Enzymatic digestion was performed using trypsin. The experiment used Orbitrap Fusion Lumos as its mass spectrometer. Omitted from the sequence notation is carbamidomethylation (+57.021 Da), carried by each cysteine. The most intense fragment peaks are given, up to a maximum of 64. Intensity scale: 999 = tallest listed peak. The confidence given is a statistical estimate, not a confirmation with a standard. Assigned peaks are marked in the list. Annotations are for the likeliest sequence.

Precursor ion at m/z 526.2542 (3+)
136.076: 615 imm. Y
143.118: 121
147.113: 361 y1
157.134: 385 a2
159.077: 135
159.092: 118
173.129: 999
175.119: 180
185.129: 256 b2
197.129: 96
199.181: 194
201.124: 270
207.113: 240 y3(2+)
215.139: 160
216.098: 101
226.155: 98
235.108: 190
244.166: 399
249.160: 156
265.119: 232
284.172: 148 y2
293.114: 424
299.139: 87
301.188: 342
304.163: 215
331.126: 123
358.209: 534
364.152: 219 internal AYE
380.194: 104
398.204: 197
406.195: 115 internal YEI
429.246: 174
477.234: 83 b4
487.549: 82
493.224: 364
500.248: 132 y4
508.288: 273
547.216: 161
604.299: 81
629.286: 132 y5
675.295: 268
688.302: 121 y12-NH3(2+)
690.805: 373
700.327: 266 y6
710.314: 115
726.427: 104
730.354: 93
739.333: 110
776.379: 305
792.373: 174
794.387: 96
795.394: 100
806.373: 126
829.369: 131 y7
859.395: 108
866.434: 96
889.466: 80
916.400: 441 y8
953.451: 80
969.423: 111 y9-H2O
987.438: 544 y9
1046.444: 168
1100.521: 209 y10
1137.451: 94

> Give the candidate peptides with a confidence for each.
IAYEIASEAESEHK (99%)